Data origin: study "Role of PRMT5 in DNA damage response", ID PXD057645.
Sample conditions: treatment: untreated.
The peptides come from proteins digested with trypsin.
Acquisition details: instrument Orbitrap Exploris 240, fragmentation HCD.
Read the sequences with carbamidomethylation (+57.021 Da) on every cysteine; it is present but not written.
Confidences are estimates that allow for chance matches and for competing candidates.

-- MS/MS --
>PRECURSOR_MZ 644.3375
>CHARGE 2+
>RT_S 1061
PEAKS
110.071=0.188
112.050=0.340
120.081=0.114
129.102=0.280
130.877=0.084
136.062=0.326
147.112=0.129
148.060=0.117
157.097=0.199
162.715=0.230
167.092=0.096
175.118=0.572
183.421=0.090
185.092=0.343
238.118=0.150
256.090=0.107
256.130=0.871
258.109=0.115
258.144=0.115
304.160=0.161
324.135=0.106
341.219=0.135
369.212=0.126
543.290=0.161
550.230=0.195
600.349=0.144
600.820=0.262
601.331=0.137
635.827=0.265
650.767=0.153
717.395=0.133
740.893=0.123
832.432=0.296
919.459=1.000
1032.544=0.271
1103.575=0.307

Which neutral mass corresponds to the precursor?
Using (m/z − 1.00728) × 2, the mass is 1286.660 Da.

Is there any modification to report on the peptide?
None.

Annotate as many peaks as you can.
157.097 a2+
175.118 y1+
185.092 b2+
238.118 b3-H2O+
256.130 b3+
341.219 a4+
369.212 b4+
543.290 y11-H2O++
600.820 y12++
635.827 precursor-NH3++
717.395 y7+
832.432 y8+
919.459 y9+
1032.544 y10+
1103.575 y11+

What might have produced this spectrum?
SPALSDANKASAR (very high)

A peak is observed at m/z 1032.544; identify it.
m/z 1032.544 is identified as y10+, representing the last 10 residues (LSDANKASAR), charge 1+.